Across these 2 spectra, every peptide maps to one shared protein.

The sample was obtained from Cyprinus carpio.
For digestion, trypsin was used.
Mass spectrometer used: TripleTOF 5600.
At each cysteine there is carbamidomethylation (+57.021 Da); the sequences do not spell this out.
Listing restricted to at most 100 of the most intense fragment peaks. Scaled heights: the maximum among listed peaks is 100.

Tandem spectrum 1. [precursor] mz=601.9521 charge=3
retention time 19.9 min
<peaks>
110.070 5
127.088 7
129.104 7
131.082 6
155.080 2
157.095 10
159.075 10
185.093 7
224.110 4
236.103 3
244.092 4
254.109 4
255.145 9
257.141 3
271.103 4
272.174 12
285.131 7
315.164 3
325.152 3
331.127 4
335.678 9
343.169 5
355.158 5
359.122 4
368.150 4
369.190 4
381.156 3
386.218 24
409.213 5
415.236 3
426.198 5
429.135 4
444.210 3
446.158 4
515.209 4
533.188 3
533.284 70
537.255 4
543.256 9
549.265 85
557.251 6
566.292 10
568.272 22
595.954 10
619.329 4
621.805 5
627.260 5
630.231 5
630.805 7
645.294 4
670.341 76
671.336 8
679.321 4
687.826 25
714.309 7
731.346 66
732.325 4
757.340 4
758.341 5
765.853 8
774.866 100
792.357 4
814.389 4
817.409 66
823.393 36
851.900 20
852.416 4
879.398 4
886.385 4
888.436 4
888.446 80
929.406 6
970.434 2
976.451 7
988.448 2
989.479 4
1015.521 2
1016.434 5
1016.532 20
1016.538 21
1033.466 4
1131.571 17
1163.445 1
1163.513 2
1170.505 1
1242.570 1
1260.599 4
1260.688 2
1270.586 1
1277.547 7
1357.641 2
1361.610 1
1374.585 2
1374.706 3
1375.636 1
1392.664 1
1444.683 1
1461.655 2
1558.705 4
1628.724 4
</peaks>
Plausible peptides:
#1 TGPSSNEDKAFHFNPR [0.99]
Peak assignments:
110.070,immonium H
127.088,internal-GP-CO
131.082,a2
155.080,internal-GP
159.075,b2
185.093,internal-PS
244.092,internal-NE
255.145,y2-NH3
272.174,y2
315.164,internal-DKA
325.152,b4-H2O
331.127,internal-SNE
335.678,y5++
359.122,internal-NED
369.190,y3-NH3
386.218,y3
409.213,y6++
444.210,internal-EDKA
515.209,internal-PSSNE
533.284,y4
549.265,y14+++
566.292,y9++
568.272,y15+++
595.954,precursor-H2O+++
621.805,y10-H2O++
630.805,y10++
670.341,y5
679.321,y11-NH3++
687.826,y11++
731.346,y12++
758.341,b14-NH3++
765.853,y13-H2O++
774.866,y13++
814.389,y14-H2O++
817.409,y6
823.393,y14++
851.900,y15++
888.446,y7
1016.538,y8
1131.571,y9
1260.599,y10
1357.641,y11-NH3
1444.683,y12-NH3
1628.724,y14-NH3

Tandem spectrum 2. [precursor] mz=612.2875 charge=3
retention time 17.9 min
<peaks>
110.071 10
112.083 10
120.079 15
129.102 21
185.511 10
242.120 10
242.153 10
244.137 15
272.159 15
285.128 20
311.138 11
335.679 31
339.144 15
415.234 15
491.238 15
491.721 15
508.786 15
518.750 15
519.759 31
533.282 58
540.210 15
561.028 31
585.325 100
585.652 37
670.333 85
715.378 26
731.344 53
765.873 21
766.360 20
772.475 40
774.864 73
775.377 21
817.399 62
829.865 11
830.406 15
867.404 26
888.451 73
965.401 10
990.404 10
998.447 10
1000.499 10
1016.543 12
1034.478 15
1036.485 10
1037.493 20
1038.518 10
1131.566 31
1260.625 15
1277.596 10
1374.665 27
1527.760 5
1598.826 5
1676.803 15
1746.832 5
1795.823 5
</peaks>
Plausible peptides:
#1 TGQSSNEDKAFHFNPR [0.99]
Peak assignments:
110.071,immonium H
120.079,immonium F
335.679,y5++
533.282,y4
670.333,y5
731.344,y12++
766.360,y13-NH3++
774.864,y13++
817.399,y6
867.404,y15++
888.451,y7
1016.543,y8
1131.566,y9
1260.625,y10
1374.665,y11
1676.803,y14

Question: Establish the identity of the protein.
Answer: Uncharacterized protein lgals4 isoform X3 (lgals4, A0A9R0BDJ3).